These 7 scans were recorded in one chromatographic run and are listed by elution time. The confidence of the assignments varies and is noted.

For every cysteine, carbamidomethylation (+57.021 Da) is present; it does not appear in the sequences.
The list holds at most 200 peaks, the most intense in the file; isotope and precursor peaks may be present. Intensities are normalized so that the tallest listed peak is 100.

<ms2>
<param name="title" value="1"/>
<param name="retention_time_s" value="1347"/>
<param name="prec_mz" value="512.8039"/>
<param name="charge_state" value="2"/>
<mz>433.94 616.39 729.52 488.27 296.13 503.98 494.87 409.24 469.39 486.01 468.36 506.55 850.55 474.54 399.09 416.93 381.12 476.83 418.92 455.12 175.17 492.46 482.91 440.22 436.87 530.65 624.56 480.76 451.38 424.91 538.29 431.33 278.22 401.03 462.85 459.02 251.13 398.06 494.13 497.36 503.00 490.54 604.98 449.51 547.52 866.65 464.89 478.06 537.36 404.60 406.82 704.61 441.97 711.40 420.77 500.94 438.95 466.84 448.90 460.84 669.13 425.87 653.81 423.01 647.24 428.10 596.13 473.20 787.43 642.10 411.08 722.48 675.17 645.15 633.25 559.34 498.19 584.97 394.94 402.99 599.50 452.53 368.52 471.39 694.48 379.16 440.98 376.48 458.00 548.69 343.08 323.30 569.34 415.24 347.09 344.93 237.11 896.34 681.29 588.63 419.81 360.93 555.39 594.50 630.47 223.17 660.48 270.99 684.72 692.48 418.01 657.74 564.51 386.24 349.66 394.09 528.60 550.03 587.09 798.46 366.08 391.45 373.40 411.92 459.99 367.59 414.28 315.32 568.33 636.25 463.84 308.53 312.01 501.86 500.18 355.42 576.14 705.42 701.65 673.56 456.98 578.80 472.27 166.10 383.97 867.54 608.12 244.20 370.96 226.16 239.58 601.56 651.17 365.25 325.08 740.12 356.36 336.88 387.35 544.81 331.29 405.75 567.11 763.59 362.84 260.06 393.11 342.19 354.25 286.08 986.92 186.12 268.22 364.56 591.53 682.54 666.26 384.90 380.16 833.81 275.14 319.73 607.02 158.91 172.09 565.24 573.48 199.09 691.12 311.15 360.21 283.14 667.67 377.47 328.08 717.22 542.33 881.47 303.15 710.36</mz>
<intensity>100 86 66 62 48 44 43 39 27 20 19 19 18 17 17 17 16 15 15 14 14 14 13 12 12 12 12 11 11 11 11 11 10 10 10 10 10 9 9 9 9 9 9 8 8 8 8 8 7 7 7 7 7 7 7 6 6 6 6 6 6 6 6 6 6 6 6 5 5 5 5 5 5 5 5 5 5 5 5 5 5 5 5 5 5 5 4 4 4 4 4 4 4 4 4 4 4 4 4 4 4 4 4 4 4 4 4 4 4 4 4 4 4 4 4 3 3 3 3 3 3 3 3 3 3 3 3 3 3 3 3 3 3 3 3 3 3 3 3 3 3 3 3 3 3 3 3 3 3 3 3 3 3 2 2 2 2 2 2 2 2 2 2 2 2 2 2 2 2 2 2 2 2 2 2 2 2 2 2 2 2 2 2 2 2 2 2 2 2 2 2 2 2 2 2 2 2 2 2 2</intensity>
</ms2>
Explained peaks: 175.17 [y1], 616.39 [y5], 729.52 [y6], 866.65 [y7], 433.94 [y7++], 296.13 [b3], 409.24 [b4], 850.55 [b8], 278.22 [b3-H2O], 268.22 [a3], 503.98 [p-H2O++], 867.54 [y7 M+1]
Proposed peptide: ASHLRTLAR
ID confidence: tentative
Observed mass: 1023.593 Da

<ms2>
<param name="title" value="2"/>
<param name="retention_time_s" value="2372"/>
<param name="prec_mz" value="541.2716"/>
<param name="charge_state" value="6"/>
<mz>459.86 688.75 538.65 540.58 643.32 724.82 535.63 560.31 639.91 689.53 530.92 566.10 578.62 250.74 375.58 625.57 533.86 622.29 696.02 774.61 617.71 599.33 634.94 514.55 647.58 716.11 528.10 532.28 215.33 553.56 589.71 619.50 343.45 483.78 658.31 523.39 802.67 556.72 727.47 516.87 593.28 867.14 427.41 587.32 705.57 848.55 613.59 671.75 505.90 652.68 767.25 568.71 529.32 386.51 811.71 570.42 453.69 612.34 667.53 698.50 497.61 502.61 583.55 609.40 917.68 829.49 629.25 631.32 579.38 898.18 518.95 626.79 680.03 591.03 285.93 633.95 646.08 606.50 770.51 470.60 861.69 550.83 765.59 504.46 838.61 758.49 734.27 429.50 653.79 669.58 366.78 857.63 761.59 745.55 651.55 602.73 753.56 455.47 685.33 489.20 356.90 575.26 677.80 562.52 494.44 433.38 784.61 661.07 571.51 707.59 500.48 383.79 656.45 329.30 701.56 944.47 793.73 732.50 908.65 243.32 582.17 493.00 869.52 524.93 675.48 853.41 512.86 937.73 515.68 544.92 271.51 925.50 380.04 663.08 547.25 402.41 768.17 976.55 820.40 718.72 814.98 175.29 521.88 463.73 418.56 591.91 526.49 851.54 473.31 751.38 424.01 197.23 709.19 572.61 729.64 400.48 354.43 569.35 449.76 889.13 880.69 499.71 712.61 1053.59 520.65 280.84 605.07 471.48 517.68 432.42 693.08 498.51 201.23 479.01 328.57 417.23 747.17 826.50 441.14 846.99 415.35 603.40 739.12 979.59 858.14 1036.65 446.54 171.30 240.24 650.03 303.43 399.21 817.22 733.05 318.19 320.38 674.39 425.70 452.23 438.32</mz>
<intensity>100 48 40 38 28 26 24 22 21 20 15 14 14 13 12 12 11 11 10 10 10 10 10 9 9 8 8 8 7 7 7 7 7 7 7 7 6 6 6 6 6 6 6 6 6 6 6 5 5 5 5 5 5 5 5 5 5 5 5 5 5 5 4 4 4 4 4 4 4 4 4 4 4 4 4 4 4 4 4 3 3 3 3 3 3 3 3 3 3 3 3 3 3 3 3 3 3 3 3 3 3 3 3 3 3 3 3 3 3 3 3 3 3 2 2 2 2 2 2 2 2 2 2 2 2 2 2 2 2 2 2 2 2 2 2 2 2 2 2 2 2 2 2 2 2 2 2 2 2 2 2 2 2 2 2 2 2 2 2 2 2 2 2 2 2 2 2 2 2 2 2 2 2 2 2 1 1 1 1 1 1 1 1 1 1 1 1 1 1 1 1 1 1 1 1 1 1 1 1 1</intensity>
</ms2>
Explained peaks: none made
Proposed peptide: none found
Observed mass: 3241.586 Da

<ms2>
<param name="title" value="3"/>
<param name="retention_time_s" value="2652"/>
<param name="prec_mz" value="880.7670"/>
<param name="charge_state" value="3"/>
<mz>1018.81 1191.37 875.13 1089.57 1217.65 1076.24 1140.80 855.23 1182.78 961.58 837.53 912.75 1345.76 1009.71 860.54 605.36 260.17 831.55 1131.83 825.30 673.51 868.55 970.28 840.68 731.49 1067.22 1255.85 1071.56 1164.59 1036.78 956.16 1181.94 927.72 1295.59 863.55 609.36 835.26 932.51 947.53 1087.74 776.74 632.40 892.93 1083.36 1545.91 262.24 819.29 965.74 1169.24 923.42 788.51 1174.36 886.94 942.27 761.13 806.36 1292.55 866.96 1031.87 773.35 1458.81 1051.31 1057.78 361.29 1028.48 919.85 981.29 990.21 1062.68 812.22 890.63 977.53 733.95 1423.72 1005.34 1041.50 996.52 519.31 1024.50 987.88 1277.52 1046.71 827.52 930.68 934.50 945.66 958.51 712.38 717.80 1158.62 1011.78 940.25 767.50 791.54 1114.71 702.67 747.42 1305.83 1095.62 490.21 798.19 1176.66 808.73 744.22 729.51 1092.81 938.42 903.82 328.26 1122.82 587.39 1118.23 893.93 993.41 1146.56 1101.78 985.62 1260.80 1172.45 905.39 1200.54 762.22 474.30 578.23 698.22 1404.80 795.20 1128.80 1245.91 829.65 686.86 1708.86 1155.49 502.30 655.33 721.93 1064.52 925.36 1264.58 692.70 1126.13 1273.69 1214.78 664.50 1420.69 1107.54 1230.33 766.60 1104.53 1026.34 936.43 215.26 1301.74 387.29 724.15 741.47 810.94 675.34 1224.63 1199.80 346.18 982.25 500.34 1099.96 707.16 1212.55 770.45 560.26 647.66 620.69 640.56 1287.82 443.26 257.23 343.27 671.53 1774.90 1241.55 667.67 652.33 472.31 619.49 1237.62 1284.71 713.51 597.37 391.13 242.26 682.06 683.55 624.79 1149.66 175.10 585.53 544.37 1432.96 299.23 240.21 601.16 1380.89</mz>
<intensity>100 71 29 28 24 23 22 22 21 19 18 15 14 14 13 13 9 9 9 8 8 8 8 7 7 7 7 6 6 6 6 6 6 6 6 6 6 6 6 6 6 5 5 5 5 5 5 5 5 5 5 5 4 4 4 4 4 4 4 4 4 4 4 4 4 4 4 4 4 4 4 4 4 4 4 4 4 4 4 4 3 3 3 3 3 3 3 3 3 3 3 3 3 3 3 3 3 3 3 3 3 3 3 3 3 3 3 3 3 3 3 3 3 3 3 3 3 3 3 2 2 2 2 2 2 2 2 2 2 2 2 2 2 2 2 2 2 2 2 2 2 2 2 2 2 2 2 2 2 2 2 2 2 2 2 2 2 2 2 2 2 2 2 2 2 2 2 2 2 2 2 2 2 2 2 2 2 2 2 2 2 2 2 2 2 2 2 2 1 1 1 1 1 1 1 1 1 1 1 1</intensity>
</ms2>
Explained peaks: none made
Proposed peptide: no confident match
Observed mass: 2639.279 Da

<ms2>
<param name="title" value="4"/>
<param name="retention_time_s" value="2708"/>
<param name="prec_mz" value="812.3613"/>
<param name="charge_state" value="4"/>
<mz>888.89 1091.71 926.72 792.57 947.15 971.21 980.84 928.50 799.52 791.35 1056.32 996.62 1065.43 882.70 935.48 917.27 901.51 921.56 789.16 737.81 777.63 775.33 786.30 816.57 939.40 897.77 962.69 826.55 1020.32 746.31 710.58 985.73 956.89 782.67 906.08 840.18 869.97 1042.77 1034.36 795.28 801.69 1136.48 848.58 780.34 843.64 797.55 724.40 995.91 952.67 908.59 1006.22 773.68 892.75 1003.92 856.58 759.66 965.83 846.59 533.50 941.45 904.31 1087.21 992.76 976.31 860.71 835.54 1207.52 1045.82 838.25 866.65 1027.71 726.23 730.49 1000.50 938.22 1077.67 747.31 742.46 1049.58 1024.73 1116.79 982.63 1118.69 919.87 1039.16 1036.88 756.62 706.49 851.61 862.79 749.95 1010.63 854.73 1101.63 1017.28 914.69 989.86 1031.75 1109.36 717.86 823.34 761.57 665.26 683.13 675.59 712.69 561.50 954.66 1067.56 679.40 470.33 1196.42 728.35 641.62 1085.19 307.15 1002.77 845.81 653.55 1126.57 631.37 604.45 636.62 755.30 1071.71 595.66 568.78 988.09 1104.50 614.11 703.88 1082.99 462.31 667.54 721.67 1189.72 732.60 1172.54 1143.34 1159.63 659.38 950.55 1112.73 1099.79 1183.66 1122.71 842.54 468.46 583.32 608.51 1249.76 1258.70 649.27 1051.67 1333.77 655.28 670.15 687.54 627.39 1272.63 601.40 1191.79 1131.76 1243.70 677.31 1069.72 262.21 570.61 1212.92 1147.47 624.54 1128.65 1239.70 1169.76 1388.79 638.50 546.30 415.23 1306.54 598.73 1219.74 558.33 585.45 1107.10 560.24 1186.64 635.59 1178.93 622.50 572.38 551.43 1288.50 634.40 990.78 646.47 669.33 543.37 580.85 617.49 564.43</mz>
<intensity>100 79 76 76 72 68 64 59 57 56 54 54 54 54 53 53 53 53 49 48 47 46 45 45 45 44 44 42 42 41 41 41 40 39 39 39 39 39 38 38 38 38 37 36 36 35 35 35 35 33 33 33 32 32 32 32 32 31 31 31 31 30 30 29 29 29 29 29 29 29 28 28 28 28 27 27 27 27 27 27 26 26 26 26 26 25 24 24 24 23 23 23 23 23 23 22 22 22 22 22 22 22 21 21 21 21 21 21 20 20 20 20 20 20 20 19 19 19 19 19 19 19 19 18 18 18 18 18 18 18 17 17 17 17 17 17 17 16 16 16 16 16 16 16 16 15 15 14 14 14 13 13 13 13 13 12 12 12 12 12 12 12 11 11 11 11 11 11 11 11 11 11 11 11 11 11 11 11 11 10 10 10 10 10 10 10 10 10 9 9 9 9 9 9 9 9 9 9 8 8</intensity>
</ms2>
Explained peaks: 307.15 [y2], 470.33 [y3], 583.32 [y4], 799.52 [y6], 928.50 [y7], 1065.43 [y8], 1136.48 [y9], 1306.54 [y11], 947.15 [y24+++], 262.21 [b2], 546.30 [b4], 826.55 [b13++], 869.97 [b14++], 971.21 [b16++], 1056.32 [b18++], 1091.71 [b19++], 1207.52 [y10 or b9-NH3]
Proposed peptide: TCFHCMACRKALDSTTVAAHESEIYCK
ID confidence: confident
Calculated monoisotopic mass: 3245.4185 Da
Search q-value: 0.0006
Observed mass: 3245.416 Da

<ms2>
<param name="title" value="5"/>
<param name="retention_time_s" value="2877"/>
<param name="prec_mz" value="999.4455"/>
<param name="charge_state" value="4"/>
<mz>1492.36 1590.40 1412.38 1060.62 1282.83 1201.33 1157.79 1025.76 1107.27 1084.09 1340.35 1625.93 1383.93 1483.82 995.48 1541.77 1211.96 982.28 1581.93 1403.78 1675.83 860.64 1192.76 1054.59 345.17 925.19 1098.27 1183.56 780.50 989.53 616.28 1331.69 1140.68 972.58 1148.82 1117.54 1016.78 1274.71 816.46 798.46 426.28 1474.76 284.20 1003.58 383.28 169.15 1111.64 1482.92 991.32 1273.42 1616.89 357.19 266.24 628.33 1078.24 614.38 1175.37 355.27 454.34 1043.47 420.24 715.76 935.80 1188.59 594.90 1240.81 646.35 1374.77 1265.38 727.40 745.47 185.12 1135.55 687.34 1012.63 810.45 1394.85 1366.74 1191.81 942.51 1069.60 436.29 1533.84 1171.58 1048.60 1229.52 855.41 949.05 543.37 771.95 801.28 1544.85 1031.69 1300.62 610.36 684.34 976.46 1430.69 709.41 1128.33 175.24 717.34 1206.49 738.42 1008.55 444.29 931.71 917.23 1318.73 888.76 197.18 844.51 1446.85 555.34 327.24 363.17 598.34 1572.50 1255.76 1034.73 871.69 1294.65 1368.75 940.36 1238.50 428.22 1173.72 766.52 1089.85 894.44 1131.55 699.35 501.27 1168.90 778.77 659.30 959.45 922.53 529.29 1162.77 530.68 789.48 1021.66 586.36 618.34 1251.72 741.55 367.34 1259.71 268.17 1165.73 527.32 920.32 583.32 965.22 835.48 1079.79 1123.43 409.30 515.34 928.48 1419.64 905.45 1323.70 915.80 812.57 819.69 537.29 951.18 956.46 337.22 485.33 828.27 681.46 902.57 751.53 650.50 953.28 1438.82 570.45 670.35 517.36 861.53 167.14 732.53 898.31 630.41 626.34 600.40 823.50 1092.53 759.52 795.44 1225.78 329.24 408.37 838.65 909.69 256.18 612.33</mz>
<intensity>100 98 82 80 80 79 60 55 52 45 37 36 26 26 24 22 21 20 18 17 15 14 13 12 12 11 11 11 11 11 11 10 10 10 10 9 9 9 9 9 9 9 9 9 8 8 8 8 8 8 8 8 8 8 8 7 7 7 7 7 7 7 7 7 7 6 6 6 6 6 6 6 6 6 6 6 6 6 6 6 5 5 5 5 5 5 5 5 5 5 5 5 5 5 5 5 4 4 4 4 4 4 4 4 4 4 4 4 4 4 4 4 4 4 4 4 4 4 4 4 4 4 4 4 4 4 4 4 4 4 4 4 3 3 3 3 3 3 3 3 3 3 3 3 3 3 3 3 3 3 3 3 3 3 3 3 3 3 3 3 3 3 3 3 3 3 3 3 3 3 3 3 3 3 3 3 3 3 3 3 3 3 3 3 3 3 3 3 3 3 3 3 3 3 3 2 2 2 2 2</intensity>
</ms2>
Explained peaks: 989.53 [y7], 1060.62 [y8], 1188.59 [y9], 1430.69 [y11], 780.50 [y12++], 860.64 [y13++], 925.19 [y14++], 982.28 [y15++], 1025.76 [y16++], 1107.27 [y17++], 1157.79 [y18++], 1201.33 [y19++], 1282.83 [y20++], 1340.35 [y21++], 1383.93 [y22++], 1412.38 [y23++], 1492.36 [y24++], 1590.40 [y26++], 1625.93 [y27++], 1084.09 [y27+++], 1117.54 [y28+++], 1211.96 [y31+++], 363.17 [b3], 646.35 [b6], 745.47 [b7], 816.46 [b8], 1012.63 [b10], 1229.52 [b12], 972.58 [y7-NH3], 345.17 [b3-H2O], 798.46 [b8-H2O], 1541.77 [y25++ or y12-H2O]
Proposed peptide: TTCPSVVAPVCGSDYSTYSNECELEKAQCNQQRR
ID confidence: confident
Calculated monoisotopic mass: 3993.7350 Da
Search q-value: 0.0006
Observed mass: 3993.753 Da

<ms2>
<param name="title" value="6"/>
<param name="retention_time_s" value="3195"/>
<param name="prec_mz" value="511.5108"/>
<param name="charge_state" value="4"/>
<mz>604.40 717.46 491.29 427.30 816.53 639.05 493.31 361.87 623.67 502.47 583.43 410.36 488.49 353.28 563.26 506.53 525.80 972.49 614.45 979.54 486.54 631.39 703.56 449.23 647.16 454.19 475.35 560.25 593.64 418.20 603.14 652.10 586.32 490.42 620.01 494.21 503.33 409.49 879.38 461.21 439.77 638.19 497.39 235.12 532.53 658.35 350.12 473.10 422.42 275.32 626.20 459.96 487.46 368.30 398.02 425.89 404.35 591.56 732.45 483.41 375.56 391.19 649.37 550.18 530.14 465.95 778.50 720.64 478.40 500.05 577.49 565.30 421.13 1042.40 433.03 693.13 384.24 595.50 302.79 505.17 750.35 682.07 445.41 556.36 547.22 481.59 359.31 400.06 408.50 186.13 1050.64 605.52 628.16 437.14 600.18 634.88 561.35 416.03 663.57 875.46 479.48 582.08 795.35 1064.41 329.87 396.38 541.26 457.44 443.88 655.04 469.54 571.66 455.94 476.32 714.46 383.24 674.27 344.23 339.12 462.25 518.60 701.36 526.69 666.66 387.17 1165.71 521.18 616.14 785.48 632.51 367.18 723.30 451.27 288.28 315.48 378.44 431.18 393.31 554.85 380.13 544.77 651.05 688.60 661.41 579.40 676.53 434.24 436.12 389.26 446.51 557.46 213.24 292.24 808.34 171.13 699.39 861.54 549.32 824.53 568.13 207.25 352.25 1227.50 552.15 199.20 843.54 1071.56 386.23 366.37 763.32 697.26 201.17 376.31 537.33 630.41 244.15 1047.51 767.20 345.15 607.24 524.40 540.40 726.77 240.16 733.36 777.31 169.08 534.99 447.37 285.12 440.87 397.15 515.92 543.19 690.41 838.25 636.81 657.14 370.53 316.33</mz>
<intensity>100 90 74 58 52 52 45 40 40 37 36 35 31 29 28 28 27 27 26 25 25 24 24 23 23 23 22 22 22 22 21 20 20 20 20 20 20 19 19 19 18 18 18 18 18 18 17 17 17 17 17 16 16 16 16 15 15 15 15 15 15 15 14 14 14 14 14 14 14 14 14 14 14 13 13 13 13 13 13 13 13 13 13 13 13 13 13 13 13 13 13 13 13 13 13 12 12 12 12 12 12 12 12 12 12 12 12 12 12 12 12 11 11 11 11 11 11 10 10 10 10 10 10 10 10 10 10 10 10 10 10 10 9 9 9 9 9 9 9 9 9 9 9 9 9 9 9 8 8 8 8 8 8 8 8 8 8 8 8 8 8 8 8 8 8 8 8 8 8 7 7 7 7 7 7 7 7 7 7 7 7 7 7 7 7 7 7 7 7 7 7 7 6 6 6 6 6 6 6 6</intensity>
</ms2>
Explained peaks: 404.35 [y3], 491.29 [y4], 604.40 [y5], 717.46 [y6], 816.53 [y7], 979.54 [y8], 490.42 [y8++], 1050.64 [y9], 525.80 [y9++], 1165.71 [y10], 583.43 [y10++], 785.48 [y13++], 186.13 [b2], 750.35 [b6], 497.39 [b8++], 1064.41 [b9], 1227.50 [b10], 614.45 [b10++], 386.23 [y3-H2O], 169.08 [b2-NH3], 605.52 [y5 M+1]
Proposed peptide: GQKCEFQDAYVLISEKK
ID confidence: confident
Calculated monoisotopic mass: 2042.0143 Da
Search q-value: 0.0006
Observed mass: 2042.014 Da

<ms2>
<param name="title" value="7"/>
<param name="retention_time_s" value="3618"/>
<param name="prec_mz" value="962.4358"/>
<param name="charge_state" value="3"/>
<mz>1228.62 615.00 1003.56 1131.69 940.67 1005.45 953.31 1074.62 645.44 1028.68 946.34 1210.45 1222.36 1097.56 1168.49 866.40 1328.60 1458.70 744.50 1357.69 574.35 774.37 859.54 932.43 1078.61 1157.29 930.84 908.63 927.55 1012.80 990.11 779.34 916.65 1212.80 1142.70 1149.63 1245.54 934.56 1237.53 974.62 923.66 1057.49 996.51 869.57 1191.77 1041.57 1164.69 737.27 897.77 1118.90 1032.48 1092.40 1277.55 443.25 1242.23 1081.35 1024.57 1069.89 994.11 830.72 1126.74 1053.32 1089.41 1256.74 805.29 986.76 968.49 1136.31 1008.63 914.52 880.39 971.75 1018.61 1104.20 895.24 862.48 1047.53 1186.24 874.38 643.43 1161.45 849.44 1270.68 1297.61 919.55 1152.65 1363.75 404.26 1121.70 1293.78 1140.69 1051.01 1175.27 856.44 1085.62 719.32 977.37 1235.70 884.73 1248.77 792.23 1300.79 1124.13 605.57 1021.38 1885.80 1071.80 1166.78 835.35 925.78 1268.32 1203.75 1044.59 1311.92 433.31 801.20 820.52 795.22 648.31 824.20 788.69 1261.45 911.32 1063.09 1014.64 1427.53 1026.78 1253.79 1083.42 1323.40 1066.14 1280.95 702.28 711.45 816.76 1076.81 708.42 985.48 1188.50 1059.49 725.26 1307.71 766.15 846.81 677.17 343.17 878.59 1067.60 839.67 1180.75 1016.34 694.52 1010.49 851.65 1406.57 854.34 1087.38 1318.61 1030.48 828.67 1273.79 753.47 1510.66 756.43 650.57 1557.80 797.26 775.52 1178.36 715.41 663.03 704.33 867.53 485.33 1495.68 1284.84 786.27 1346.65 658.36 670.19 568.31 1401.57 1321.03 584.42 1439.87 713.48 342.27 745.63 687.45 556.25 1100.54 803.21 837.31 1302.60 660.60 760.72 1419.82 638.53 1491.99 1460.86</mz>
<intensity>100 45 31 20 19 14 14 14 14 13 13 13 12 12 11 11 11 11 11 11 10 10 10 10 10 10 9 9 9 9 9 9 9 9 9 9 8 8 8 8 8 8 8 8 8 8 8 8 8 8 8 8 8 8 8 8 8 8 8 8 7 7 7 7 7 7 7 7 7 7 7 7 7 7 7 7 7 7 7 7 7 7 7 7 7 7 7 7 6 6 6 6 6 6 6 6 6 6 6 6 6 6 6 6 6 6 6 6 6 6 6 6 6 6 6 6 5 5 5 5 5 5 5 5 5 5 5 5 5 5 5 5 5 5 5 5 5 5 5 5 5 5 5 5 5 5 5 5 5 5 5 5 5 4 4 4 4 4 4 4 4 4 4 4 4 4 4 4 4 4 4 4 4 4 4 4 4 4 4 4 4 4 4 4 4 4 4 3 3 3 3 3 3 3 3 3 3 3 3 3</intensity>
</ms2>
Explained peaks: 404.26 [y3], 574.35 [y5], 645.44 [y6], 744.50 [y7], 859.54 [y8], 1003.56 [y10], 1074.62 [y11], 1131.69 [y12], 1228.62 [y13], 615.00 [y13++], 1357.69 [y14], 1458.70 [y15], 1557.80 [y16], 779.34 [y16++], 643.43 [b6], 774.37 [b7], 934.56 [b8], 1005.45 [b9], 1168.49 [b10], 1328.60 [b11], 1427.53 [b12], 1057.49 [y11-NH3], 745.63 [y7 M+1], 775.52 [b7 M+1]
Proposed peptide: MTEAPLMCAYCVTEPGAGSDVAGIQTR
ID confidence: confident
Calculated monoisotopic mass: 2884.2864 Da
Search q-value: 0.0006
Observed mass: 2884.286 Da

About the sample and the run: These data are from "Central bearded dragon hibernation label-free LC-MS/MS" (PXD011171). Sample origin: Pogona vitticeps. The study profiles transcriptome and proteome changes across the hibernation season in a reptile, the central bearded dragon. Brain, heart and skeletal muscle were taken from three male animals per time point; proteomics compared late hibernation with 2 months post-arousal using label-free quantification. Proteins were subjected to digestion with trypsin. Which instrument? Orbitrap Fusion Lumos. MS2 resolution: low (0.5 m/z tolerance).